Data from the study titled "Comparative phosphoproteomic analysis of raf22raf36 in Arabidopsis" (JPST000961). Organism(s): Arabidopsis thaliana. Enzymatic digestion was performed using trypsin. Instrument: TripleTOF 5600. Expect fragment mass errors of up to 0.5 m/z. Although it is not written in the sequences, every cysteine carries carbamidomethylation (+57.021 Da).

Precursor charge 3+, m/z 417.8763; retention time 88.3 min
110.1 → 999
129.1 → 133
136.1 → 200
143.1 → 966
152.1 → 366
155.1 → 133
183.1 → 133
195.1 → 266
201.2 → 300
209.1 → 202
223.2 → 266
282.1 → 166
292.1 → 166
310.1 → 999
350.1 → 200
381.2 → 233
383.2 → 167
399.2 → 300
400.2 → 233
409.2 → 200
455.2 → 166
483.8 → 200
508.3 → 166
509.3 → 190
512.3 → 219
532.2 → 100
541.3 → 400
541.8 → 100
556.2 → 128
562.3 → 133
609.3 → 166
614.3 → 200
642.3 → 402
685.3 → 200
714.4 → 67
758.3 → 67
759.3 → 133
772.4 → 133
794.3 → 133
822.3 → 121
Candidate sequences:
- AGRGIQMVEFSG | 99%
Modified residues: none
Calculated mass: 1250.6078 Da
Precursor error: -0.5 ppm
Cleavages seen: 5 of 11
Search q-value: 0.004
Observed mass: 1250.607 Da
Order not shown by the fragments: A1-G2, G4-I5, Q6-M7, V8-E9, F10-G12
Peak annotations:
* 310.1 = y3
* 562.3 = y10^2+
* 129.1 = b2
* 143.1 = b3^2+
* 455.2 = b5
* 714.4 = b7
* 292.1 = b6^2+ or y3-H2O